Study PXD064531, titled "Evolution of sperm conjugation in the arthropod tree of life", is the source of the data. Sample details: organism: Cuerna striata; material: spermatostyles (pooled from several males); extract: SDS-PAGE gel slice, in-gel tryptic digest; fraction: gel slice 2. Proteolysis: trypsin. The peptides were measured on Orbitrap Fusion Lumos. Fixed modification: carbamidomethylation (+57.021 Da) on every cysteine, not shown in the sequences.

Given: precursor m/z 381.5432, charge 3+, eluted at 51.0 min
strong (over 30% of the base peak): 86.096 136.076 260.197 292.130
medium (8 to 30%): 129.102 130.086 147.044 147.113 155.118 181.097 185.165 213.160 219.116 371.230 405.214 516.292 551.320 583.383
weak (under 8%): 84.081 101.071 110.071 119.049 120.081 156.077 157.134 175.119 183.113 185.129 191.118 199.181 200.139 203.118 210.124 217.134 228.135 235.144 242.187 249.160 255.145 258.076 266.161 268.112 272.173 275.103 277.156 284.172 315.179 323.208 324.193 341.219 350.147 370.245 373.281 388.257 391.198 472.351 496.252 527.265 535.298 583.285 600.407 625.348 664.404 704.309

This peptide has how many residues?
Number of residues: 10.

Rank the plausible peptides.
ALYVISPDHK
Probability correct: 90%
Other candidates: none

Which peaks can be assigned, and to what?
imm(Y) 136.08
imm(L/I) 86.10
y1 147.11
y1-H2O 129.10
y1-NH3 130.09
a2 157.13
imm(K-NH3) 84.08
imm(H) 110.07
y2 284.17
y2-H2O 266.16
y4 496.25
y5 583.29
b2 185.13
internal PDH 350.15

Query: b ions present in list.
b2.

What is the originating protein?
1-Cys peroxiredoxin (g.13796, A0A1B6G202, Cuerna arida), residues 156 to 165.